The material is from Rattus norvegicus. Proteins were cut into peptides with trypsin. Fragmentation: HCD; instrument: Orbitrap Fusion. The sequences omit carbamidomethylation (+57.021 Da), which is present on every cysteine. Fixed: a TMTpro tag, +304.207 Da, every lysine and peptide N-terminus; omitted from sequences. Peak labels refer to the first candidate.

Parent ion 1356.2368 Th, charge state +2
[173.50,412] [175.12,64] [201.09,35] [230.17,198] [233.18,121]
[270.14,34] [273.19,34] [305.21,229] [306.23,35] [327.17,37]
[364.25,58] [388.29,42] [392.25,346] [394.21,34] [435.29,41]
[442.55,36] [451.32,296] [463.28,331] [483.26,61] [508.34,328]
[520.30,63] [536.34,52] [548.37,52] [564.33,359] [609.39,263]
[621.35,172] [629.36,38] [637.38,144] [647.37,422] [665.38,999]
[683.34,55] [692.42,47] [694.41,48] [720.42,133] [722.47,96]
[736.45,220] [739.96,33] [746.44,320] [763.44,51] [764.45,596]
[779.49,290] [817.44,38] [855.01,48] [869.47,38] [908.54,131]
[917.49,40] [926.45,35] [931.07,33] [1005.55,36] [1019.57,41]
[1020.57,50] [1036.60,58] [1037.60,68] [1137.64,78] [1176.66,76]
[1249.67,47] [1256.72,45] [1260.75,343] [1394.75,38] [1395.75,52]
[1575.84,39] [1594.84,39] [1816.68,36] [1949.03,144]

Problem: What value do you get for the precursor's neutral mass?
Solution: Subtract 1.00728 from the m/z and multiply the result by 2: 2710.459 Da.

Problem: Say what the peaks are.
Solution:
201.09,internal-AE
305.21,cleaved tag
364.25,a1
392.25,b1
435.29,a2
451.32,y1
463.28,b2
483.26,internal-PSGLGA
508.34,y2
536.34,a3
564.33,b3
609.39,y3
637.38,a4
647.37,b4-H2O
665.38,b4
722.47,y4
736.45,a5
746.44,b5-H2O
764.45,b5
779.49,y5
908.54,y6
917.49,y16-NH3²⁺
1005.55,b8
1019.57,y7-NH3
1020.57,y7-NH3+i
1036.60,y7
1037.60,y7+i
1137.64,y8
1394.75,y10
1395.75,y10+i
1575.84,y13-H2O

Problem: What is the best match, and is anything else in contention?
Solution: SATTVPSGLGAAEQTQEGLTGK - 99%